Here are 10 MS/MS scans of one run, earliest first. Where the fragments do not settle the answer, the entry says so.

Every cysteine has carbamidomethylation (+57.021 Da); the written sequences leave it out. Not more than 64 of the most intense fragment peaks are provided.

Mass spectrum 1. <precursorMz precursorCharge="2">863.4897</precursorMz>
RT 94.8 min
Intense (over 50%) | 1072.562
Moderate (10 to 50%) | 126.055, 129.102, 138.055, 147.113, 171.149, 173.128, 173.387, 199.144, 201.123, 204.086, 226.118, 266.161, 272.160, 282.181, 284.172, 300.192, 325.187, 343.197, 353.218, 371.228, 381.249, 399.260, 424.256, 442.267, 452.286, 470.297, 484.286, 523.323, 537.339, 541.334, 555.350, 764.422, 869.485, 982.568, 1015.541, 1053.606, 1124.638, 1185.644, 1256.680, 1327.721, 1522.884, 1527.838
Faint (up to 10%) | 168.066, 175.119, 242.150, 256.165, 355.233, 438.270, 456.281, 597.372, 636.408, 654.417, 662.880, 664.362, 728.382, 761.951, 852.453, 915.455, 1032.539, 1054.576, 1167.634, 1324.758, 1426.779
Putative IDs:
1) VVTVAALGTN[HexNAc]ISIHK [moderate, 70%]
2) VVTVAALGT[HexNAc]NISIHK [very weak, 20%]
Assignments, taking the likeliest candidate: y8 1072.562 | b3-H2O 282.181 | b3 300.192 | y10 1256.680 | y9 1185.644 | y11 1327.721 | b2 199.144 | y4 484.286 | b4-H2O 381.249 | a2 171.149 | y2 284.172 | b6-H2O 523.323 | VTVA internal 371.228 | b6 541.334 | VT-CO internal 173.128 | y7 1015.541 | TVA internal 272.160 | b5 470.297 | y1-H2O 129.102 | VT internal 201.123 | TVAA internal 343.197 | y1 147.113 | b5-H2O 452.286 | b4 399.260 | y2-H2O 266.161 | y13 1527.838 | y13^2 764.422 | b7-H2O 636.408 | y12 1426.779 | b7 654.417 | VAA internal 242.150 | VAAL internal 355.233 | y11^2 664.362 | AAL internal 256.165 | y5 597.372 | y9-H2O 1167.634

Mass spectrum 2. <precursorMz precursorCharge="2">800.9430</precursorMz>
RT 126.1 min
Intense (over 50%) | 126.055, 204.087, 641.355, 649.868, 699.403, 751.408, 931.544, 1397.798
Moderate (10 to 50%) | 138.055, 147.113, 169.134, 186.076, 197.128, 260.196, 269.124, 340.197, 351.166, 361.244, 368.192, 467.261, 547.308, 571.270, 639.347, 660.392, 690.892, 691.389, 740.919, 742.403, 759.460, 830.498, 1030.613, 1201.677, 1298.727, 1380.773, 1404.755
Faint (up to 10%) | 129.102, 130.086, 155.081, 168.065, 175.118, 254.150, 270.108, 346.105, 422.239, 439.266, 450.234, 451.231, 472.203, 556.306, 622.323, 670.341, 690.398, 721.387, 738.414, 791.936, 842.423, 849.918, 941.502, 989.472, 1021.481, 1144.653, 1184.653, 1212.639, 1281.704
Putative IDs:
1) VPGN[HexNAc]VTAVLGETLK [moderate, 70%]
Assignments: y9 931.544 | y13^2 751.408 | y5 547.308 | y8 830.498 | y6 660.392 | y10 1030.613 | a2 169.134 | y7 759.460 | y3 361.244 | y1 147.113 | y12 1404.755 | y2 260.196 | b2 197.128 | b4 571.270 | y13-H2O^2 742.403 | y1-NH3 130.086 | y1-H2O 129.102 | prec-H2O^2 791.936 | b5 670.341 | b3 254.150 | b7 842.423 | PGN[HexNAc] internal 472.203

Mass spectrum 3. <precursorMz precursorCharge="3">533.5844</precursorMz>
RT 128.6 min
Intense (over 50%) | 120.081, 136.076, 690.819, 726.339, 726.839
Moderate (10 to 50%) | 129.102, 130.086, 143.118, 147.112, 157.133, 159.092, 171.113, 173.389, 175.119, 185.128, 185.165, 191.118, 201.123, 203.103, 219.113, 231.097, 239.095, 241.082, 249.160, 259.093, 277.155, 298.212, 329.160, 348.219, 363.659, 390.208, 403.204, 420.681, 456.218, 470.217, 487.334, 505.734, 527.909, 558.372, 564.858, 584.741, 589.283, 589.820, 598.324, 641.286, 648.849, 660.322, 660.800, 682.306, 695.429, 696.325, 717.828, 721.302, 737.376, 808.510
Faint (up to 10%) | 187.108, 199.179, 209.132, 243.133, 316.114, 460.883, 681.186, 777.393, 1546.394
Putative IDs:
1) FAVLQENVAWGNGR with a calcium ion in place of two protons (+37.947 Da); the site is not settled [strong, 90%]
Assignments: immonium F 120.081 | y12^2 690.819 | y13^2+i 726.839 | y13^2 726.339 | a2 191.118 | y11^2 641.286 | b2 219.113 | y6 660.322 | y1 175.119 | y5 589.283 | y10^2 584.741 | prec-NH3^3 527.909 | y12-NH3^2 682.306 | y4 403.204 | y13-NH3^2 717.828 | y3-NH3 329.160 | immonium W 159.092 | y12^3 460.883

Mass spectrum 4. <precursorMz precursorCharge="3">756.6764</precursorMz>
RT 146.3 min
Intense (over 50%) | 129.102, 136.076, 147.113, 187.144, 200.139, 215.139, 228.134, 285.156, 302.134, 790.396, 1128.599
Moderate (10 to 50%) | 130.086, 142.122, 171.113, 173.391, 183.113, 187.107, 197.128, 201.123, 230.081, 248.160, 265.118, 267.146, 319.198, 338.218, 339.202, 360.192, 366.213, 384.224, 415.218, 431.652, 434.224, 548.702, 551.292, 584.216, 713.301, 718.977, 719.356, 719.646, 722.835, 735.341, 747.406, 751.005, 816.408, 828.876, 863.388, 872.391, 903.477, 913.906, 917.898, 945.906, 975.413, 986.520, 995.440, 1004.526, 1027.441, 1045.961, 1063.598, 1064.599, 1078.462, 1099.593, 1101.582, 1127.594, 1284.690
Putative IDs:
1) ITYM[Oxidation]SPDYAAPTLAGLDDATK plus a potassium ion in place of a proton (+37.956 Da), site not determined [strong, 90%]
Assignments: immonium Y 136.076 | a2 187.144 | y1 147.113 | y1-H2O 129.102 | b2 215.139 | y8 790.396 | y11 1101.582 | y16^2 828.876 | y10-H2O 986.520 | y19-CH4SO^2 995.440 | y17^2 872.391 | y4 434.224 | y3 319.198 | y2 248.160 | b3-H2O 360.192 | y11^2 551.292 | prec-NH3^3 751.005 | y19^2 1027.441 | y7 719.356 | y1-NH3 130.086 | y20^3 718.977 | y9 903.477 | y18^2 945.906 | prec-CH4SO^3 735.341 | TY internal 265.118 | b2-H2O 197.128 | y10 1004.526 | GL internal 171.113 | y17-H2O^2 863.388

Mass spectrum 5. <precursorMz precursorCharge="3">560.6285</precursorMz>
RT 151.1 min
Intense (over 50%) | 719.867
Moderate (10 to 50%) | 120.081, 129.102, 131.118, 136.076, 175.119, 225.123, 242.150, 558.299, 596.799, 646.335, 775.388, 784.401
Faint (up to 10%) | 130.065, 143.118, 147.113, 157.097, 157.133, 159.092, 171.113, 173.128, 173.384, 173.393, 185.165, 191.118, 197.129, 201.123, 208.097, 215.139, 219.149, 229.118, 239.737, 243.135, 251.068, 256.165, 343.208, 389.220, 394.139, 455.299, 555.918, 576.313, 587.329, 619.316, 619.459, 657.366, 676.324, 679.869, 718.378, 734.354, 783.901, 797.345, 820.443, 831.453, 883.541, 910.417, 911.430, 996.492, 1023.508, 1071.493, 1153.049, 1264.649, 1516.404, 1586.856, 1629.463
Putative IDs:
1) LQFVGDDLLVTNPAR plus a sodium ion in place of a proton (+21.982 Da), site not determined [strong, 90%]
Assignments: y13^2 719.867 | immonium F 120.081 | b2 242.150 | y11^2 596.799 | y12^2 646.335 | y1 175.119 | VG-CO internal 129.102 | y14-NH3^2 775.388 | y14^2+i 784.401 | y5 558.299 | b2-NH3 225.123 | y3 343.208 | y14^2 783.901 | VT internal 201.123 | b7 797.345 | VT-CO internal 173.128 | y6 657.366 | VG internal 157.097 | b3 389.220 | y8 883.541 | b9 1023.508 | DL internal 229.118

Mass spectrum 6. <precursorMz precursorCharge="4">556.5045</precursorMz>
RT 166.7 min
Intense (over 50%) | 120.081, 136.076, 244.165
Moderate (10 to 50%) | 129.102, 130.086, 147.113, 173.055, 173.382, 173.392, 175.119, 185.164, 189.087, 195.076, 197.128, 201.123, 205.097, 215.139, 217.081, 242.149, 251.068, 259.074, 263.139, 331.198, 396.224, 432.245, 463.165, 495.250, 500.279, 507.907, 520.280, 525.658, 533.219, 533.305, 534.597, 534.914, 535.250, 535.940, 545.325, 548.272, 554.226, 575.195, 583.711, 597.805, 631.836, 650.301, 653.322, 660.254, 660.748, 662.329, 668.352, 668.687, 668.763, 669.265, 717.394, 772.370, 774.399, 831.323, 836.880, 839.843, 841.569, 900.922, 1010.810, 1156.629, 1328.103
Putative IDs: unassigned

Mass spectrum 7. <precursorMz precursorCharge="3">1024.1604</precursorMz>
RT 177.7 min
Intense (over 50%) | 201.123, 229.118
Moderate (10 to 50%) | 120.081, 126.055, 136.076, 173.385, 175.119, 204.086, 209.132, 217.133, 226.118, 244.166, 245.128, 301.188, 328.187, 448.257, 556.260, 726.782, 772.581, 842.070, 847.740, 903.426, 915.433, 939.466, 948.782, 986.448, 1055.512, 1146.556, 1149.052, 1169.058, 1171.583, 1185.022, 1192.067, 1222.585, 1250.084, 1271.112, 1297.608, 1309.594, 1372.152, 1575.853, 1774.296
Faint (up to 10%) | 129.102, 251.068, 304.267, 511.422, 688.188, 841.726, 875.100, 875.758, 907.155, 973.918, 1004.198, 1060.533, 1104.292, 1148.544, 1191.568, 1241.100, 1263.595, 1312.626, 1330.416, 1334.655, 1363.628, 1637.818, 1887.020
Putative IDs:
1) DIVPFYFQHGPHIFN[HexNAc]SSTGQFFGPK [very weak, 30%]
Assignments: b2 229.118 | a2 201.123 | y22^2 1372.152 | immonium F 120.081 | immonium Y 136.076 | y3 301.188 | y4 448.257 | y20^2 1250.084 | y2 244.166 | y10 1055.512 | b3 328.187 | y22-NH3^2 1363.628 | y1-H2O 129.102

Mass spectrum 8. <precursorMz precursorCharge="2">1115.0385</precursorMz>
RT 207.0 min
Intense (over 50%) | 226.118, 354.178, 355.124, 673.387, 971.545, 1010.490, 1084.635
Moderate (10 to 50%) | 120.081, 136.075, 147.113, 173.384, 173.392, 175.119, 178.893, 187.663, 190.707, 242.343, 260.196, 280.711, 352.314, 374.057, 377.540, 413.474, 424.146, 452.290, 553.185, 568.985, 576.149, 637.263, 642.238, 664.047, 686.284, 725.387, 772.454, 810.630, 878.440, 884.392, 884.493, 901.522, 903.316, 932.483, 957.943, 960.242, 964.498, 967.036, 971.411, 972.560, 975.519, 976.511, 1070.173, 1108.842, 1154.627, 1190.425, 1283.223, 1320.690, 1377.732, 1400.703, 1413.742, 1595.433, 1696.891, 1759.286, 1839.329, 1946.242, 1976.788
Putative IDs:
1) AD[Dehydrated]DASEANM[Oxidation]ELLAQVGENLLK [very weak, 20%]
2) ADD[Dehydrated]ASEANM[Oxidation]ELLAQVGENLLK [very weak, 20%]
Assignments, taking the likeliest candidate: y9 971.545 | y6 673.387 | y10 1084.635 | b4 355.124 | b9 903.316 | y7 772.454 | b7 642.238 | y1 147.113 | b6-H2O 553.185 | y18-H2O^2 964.498 | b5-H2O 424.146 | y2 260.196

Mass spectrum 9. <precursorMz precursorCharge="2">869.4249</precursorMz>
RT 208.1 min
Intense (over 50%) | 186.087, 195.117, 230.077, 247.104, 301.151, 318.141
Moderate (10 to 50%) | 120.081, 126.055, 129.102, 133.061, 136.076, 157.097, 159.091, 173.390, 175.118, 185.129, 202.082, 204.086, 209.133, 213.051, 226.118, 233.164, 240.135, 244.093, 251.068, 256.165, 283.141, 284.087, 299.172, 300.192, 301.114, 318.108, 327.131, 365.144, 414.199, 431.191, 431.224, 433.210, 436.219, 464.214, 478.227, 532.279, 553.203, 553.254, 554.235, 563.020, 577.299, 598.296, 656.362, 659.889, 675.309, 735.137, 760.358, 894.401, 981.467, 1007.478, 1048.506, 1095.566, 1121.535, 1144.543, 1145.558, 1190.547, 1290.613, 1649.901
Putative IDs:
1) VSNYIDW[Oxidation]INSVIANN [moderate, 75%]
Assignments: y2 247.104 | y2-NH3 230.077 | b3 301.151 | y3 318.141 | b4 464.214 | a4 436.219 | y1 133.061 | immonium Y 136.076 | y4 431.224 | y3-NH3 301.114 | b8 1007.478 | b5 577.299 | IDW[Oxidation] internal 431.191 | b10-H2O 1190.547 | SNY internal 365.144 | SNYI internal 478.227 | y4-NH3 414.199 | SVI internal 300.192 | b3-H2O 283.141 | IAN internal 299.172 | b7 894.401 | immonium W 159.091 | b9 1121.535

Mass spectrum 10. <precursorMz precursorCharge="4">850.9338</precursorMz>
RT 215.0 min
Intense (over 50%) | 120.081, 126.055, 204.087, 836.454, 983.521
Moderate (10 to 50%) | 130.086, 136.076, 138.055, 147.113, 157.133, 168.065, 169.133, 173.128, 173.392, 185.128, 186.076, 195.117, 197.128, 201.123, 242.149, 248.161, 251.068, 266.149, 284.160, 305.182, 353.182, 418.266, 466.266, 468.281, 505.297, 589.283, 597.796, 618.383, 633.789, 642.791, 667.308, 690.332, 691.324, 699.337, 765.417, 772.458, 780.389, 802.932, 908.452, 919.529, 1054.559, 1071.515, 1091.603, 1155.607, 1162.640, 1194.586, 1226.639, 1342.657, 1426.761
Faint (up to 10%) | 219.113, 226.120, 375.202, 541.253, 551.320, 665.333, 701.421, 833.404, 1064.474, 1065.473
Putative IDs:
1) QLAHQSNSTNIFFS[HexNAc]PVSIATAFAM[Oxidation]LSLGTK [weak, 55%]
2) QLAHQSNSTNIFFSPVS[HexNAc]IATAFAM[Oxidation]LSLGTK [very weak, 5%]
Assignments, taking the likeliest candidate: y9 983.521 | y8 836.454 | immonium F 120.081 | y11 1155.607 | y5 505.297 | y12 1226.639 | PVS-H2O internal 266.149 | y10 1054.559 | y7 765.417 | y3 305.182 | y9-CH4SO 919.529 | PVS internal 284.160 | PV internal 197.128 | LA internal 185.128 | y8-CH4SO 772.458 | y11-CH4SO 1091.603 | y6 618.383 | y4 418.266 | LA-CO internal 157.133 | PV-CO internal 169.133 | b11-NH3^2 589.283 | y4-NH3^2 201.123 | y2 248.161 | b11 1194.586 | y1 147.113 | b2 242.149 | y16-H2O^2 802.932 | y12-CH4SO 1162.640 | y14 1426.761 | y1-NH3 130.086 | b11^2 597.796 | PVSIA internal 468.281 | b10-NH3+i 1065.473 | y7-CH4SO 701.421 | AF internal 219.113 | b10-NH3 1064.474 | NIF internal 375.202 | b6 665.333 | b10^2 541.253

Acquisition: Fecal microbes isolated by differential centrifugation; triflic acid protein extraction, reduction, alkylation, trypsin digestion (or FP-probe streptavidin enrichment); C18 desalting; 4 h nano C18 gradient; Orbitrap Fusion DDA, MS1 120K, MS2 30K. Recorded for this sample: organism: human gut microbiota; material: fecal microbes (stool). Proteolysis was carried out with trypsin. Fragmentation was carried out by HCD, with Orbitrap Fusion as the instrument.